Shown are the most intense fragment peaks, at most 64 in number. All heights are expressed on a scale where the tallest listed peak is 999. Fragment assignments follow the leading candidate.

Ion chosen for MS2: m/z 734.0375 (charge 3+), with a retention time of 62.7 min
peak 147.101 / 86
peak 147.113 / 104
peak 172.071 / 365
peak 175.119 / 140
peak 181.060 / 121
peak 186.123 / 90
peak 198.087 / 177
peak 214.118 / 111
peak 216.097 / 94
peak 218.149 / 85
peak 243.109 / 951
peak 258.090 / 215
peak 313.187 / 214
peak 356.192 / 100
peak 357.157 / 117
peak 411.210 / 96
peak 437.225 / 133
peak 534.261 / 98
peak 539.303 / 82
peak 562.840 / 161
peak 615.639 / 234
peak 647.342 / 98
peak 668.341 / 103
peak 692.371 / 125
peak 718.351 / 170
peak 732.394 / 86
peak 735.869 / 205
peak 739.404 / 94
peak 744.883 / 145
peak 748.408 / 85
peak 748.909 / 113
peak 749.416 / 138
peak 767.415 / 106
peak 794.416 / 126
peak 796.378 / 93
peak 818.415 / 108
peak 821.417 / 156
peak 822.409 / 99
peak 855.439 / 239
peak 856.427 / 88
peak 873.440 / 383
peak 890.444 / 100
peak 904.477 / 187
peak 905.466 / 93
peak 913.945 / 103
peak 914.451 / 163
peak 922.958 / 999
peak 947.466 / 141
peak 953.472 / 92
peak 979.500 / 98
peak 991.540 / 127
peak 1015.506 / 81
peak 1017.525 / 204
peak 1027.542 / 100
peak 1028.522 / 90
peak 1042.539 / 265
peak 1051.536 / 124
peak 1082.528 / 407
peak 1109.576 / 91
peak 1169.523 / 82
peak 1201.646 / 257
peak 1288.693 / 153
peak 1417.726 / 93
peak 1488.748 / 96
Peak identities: 175.119 -> y1 +R, 539.303 -> y4 +VHQ, 668.341 -> y5 +E, 767.415 -> y6 +V, 904.477 -> y7 +H, 1201.646 -> y10 +PTV, 1288.693 -> y11 +S, 1417.726 -> y12 +E, 1488.748 -> y13 +A, 744.883 -> y13++, 794.416 -> y14++ +V, 922.958 -> y16++ +PC[+57.0215], 615.639 -> y16+++, 979.500 -> y17++ +L, 172.071 -> b1 +[+43.0058]-Q, 243.109 -> b2 +A, 356.192 -> b3 +L, 749.416 -> y6-H2O, 735.869 -> y13-H2O++, 913.945 -> y16-H2O++, 914.451 -> y16-NH3++, 258.090 -> internal PC[+57.0215], 357.157 -> internal PC[+57.0215]V
Shortlist:
* [+43.0058]-QALPC[+57.0215]VAESPTVHVEVHQR, probability 0.99
Elemental formula: C93H150N30O30S; Calculated monoisotopic mass: 2199.0855 Da; Precursor mass error: +2.4 ppm; Matched intensity: 48%; Organism: Homo sapiens; Observed mass: 2199.091 Da; Order taken from the database: P4-C5, P10-V12, V16-Q18

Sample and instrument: The sample material stems from Homo sapiens. Sample details: strain: NB4; material: cells; medium: RPMI-1640; method: label-free nanoLC-MS/MS, Q Exactive, Top10 HCD. The proteins had been digested by trypsin. MS/MS fragmentation: HCD.